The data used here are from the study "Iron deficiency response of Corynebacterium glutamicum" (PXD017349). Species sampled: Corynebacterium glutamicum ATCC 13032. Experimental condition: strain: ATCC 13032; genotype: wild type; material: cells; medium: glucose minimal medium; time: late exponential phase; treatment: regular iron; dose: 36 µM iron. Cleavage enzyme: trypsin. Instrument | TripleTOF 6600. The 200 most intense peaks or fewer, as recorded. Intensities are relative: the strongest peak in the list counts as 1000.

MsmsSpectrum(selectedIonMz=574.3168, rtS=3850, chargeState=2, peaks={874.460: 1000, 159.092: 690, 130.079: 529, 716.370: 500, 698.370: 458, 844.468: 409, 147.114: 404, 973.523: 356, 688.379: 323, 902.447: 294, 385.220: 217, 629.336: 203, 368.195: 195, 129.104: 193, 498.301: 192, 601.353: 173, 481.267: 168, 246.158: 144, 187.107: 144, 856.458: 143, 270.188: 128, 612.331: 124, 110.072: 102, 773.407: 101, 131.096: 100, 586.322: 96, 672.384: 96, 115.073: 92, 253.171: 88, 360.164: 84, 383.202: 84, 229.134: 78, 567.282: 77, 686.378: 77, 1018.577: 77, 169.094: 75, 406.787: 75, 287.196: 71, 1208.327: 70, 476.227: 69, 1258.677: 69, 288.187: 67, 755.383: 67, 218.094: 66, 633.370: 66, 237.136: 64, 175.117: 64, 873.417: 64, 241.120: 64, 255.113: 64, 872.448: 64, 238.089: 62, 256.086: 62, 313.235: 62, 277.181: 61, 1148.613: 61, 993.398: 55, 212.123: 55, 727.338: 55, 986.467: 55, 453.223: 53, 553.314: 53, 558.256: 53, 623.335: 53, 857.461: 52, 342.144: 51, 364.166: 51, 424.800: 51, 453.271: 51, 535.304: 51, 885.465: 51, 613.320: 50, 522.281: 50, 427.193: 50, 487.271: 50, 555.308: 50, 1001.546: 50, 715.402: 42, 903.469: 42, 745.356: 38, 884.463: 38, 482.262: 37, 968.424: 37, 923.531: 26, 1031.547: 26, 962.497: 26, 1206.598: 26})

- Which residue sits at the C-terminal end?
  Lysine, written K.

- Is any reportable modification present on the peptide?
  No modification to report.

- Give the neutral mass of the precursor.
  Evaluating 2 × (m/z − 1.00728) gives 1146.619 Da.

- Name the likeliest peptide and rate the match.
  LRDLMSWVK
Confidence in the match: near certain, 99%

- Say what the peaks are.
  y1 147.114; imm(W) 159.092; b2 270.188; b3-NH3 368.195; b3 385.220; b4-NH3 481.267; b4 498.301; b5 629.336; a6 688.379; b6-H2O 698.370; b6 716.370; b7 902.447

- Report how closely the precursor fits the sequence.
  The m/z calculates to 574.3183, so the error is -2.5 ppm.

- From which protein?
  Ketol-acid reductoisomerase (NADP(+)) (ilvC, Q57179), residues 322 to 330.